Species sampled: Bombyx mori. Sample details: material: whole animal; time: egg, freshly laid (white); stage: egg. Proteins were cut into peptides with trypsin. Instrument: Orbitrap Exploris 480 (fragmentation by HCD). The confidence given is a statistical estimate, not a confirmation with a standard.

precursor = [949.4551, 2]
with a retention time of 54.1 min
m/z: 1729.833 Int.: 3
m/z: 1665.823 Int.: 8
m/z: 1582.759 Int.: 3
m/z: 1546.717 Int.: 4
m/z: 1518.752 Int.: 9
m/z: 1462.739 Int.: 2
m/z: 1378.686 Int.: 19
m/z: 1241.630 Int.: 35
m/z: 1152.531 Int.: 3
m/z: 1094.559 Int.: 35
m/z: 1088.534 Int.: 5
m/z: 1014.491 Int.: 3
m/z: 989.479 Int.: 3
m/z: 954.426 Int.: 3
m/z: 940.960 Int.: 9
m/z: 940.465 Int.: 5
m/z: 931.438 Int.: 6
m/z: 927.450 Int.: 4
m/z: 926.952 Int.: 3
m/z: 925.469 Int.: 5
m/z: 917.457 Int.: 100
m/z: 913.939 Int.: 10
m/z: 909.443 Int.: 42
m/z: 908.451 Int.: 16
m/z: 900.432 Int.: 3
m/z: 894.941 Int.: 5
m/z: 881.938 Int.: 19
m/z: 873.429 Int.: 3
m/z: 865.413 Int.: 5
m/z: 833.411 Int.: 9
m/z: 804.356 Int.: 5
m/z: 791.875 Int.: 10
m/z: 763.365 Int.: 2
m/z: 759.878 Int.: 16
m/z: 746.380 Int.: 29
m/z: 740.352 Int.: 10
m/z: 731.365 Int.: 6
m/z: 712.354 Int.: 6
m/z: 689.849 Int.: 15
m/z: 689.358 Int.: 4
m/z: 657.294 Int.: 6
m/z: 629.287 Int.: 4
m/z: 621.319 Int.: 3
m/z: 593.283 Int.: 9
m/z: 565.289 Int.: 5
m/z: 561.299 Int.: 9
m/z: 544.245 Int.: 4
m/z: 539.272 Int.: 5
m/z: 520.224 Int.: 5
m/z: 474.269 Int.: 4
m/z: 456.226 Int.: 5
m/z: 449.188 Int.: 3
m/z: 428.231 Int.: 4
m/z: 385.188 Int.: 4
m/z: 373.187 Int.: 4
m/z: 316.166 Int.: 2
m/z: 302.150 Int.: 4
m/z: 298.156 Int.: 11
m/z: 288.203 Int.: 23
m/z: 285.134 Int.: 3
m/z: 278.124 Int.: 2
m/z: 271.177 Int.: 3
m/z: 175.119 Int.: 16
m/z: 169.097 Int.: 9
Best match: APFGM(+15.99)HFK(+57.02)YGQSGEIR
Match probability: 0.90
Modified residues: oxidation on M5 and carbamidomethylation on K8
Chemical formula: C85H124N24O24S
Explained intensity: 84%
Bonds covered: 14 of 15
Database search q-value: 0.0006
Labelled peaks: 917.457 is parent-CH4SO++, 909.443 is y8, 1241.630 is y10, 1094.559 is y9, 746.380 is y7, 288.203 is y2, 1378.686 is y11, 881.938 is y15-CH4SO++, 759.878 is y13-CH4SO++, 175.119 is y1, 689.849 is y11++, 298.156 is b3-H2O, 791.875 is y13++, 740.352 is b7-CH4SO, 913.939 is y15++, 1518.752 is y13-CH4SO, 593.283 is b6-CH4SO, 169.097 is b2, 833.411 is y14-CH4SO++, 561.299 is y5, 1665.823 is y14-CH4SO, 731.365 is y12-CH4SO++, 865.413 is y14++, 1088.534 is b9-CH4SO, 539.272 is y9-NH3++, 456.226 is b5-CH4SO, 520.224 is b5, 804.356 is b7, 925.469 is b8-CH4SO, 302.150 is PFG internal, 373.187 is b4, 689.358 is y6, 474.269 is y4, 1546.717 is b14-CH4SO, 1152.531 is b9, 271.177 is y2-NH3, 1582.759 is y13, 285.134 is HF internal, 621.319 is y10++, 449.188 is PFGM(+15.99) internal, 316.166 is b3, 763.365 is y12++